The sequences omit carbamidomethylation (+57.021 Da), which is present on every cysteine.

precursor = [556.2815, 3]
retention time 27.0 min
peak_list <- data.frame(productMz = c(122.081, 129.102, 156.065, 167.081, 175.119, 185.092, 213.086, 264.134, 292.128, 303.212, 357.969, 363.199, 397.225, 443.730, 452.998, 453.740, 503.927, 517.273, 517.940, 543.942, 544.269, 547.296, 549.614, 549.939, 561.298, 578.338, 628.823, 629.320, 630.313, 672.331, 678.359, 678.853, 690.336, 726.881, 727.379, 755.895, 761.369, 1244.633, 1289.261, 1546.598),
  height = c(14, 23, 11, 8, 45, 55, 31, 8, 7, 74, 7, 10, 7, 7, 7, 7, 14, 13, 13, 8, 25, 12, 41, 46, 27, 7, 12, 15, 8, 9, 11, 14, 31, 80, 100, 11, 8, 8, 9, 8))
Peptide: [Acetyl]-DGPVRPQNAEEEKR 0.90
Bonds covered: 9 of 13
Protein match: Zinc transporter SLC39A7 (SLC39A7, Q92504)
Taxon: Homo sapiens
Precursor neutral mass: 1665.823 Da
Order taken from the database: R5-N8
Interpreted peaks: y_1 = 175.119 | y_2 = 303.212 | y_4 = 561.298 | y_5 = 690.336 | y_6 = 761.369 | y_10++ = 628.823 | y_11++ = 678.359 | y_12++ = 726.881 | y_13+++ = 503.927 | y_4-NH3 = 544.269 | y_5-H2O = 672.331 | internal PVRPQ = 578.338 | y_10++ isotope = 629.320 | y_12++ isotope = 727.379

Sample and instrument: Sample organism: Homo sapiens. The proteins underwent trypsin digestion. Fragmentation technique: HCD.